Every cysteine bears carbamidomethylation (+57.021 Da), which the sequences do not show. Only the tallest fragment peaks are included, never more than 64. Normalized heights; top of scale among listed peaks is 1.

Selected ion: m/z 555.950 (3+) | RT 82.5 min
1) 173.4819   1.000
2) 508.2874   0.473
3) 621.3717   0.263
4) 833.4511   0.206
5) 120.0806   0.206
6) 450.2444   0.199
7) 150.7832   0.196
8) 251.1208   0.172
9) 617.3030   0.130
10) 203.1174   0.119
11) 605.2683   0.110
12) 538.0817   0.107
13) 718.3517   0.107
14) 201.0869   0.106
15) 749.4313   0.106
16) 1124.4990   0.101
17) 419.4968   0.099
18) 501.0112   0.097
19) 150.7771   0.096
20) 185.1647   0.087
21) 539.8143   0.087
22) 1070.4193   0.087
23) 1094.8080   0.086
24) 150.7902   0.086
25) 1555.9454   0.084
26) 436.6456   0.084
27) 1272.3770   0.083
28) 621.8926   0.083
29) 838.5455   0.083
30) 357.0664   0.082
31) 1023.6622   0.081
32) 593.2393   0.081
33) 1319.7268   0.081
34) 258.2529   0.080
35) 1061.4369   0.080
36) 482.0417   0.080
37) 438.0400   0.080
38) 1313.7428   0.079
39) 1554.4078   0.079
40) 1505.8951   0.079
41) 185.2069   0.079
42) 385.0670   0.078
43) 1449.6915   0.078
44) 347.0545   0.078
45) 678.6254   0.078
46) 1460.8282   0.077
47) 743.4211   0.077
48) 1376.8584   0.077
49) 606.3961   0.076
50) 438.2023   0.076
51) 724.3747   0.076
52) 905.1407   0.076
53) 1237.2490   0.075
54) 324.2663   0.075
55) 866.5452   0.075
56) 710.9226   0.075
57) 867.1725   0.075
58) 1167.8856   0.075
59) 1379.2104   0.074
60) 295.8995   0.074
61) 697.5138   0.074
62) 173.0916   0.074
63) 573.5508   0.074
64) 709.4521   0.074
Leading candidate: NQGAFVDGQQIFVSR (confidence 90%)
PTMs: none; Elemental formula: C73H112N22O23; Monoisotopic mass: 1664.8271 Da; Matched intensity: 16%; Bond coverage: 4 of 14; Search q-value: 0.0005; Protein: Inositol-1-monophosphatase (CHLRE_02g085900v5, A8I8K4); Location: 170-184; Measured neutral mass: 1664.828 Da
Peak assignments: 508.2874 y4+, 621.3717 y5+, 749.4313 y6+, 617.3030 b6+, 120.0806 F immonium

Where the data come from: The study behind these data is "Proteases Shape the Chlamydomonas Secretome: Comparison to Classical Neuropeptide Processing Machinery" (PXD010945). Biological source: Chlamydomonas reinhardtii. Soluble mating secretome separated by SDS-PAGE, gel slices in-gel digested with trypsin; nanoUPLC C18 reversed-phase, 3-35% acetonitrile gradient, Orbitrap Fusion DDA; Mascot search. Sample conditions: material: soluble secretome of mating gametes; extract: SDS-PAGE gel slice, tryptic digest. Protease: trypsin. Precursors were fragmented using HCD; instrument: Orbitrap Fusion.